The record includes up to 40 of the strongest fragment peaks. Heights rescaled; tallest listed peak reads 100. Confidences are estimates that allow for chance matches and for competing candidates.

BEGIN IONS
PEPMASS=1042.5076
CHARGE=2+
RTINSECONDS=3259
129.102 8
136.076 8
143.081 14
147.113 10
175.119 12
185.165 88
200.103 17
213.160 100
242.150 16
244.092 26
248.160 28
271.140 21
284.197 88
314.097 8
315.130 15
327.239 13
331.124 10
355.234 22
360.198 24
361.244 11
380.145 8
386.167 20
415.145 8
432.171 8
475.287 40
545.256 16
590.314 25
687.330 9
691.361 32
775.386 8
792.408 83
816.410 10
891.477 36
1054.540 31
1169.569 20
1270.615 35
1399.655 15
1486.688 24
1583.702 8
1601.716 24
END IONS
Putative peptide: LVAAQDSETDYVTTDNLTK - 0.99
Modifications: none
Formula: C88H142N22O36
Monoisotopic mass: 2082.9957 Da
Mass error: +2.4 ppm
Intensity explained: 91%
Cleavages seen: 17 of 18
Protein's organism: Homo sapiens
Observed mass: 2083.001 Da
Stretches of unproven order: L1-V2
Annotated peaks: 147.113 is y1+, 248.160 is y2+, 361.244 is y3+, 475.287 is y4+, 590.314 is y5+, 691.361 is y6+, 792.408 is y7+, 891.477 is y8+, 1054.540 is y9+, 1169.569 is y10+, 1270.615 is y11+, 1399.655 is y12+, 1486.688 is y13+, 1601.716 is y14+, 213.160 is b2+, 284.197 is b3+, 355.234 is b4+, 129.102 is y1-H2O+, 775.386 is y7-NH3+, 1583.702 is y14-H2O+, 185.165 is a2+, 327.239 is a4+, 143.081 is AA internal, 200.103 is AQ internal, 242.150 is VAA internal, 244.092 is QD internal, 271.140 is AAQ internal, 315.130 is AQD internal, 331.124 is QDS internal, 380.145 is TDY internal, 386.167 is AAQD internal, 432.171 is TTDN internal, 136.076 is immonium Y

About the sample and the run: Derived from Homo sapiens. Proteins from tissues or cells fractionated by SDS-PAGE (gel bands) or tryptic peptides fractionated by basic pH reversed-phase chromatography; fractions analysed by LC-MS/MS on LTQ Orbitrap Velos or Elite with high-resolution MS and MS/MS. Fragmentation was done with HCD.